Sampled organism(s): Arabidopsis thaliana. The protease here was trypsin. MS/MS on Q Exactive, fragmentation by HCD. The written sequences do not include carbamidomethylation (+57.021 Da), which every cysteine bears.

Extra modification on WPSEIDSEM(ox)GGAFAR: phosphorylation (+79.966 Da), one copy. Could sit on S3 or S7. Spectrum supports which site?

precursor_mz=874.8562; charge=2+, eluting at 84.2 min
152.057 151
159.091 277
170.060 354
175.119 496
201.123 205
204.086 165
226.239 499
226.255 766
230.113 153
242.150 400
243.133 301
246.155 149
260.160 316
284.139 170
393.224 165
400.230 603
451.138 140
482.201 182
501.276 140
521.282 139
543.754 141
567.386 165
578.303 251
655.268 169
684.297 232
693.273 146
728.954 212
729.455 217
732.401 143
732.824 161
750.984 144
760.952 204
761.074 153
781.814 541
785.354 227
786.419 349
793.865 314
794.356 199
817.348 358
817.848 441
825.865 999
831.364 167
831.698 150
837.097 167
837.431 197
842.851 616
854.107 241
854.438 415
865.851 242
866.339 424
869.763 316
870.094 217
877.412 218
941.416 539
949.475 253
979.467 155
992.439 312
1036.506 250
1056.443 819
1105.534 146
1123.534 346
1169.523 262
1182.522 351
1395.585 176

Take y(9) at 941.416, y(10) at 1056.443 and y(11) at 1169.523: this evidence fits S3 and not S7. The modified site is S3, giving WPS(ph)EIDSEM(ox)GGAFAR.

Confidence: high
Peak assignments:
m/z 825.865: precursor-H3PO4++
m/z 1056.443: y(10)
m/z 842.851: precursor-CH4SO++
m/z 781.814: y(14)++
m/z 941.416: y(9)
m/z 175.119: y(1)
m/z 866.339: precursor-NH3++
m/z 992.439: y(10)-CH4SO
m/z 159.091: immonium W
m/z 1169.523: y(11)
m/z 578.303: y(6)
m/z 865.851: precursor-H2O++
m/z 684.297: y(13)-H3PO4++
m/z 877.412: y(9)-CH4SO
m/z 482.201: b(4)-H3PO4
m/z 284.139: b(2)
m/z 393.224: y(3)
m/z 732.824: y(14)-H3PO4++
m/z 246.155: y(2)
m/z 451.138: b(3)
m/z 521.282: y(5)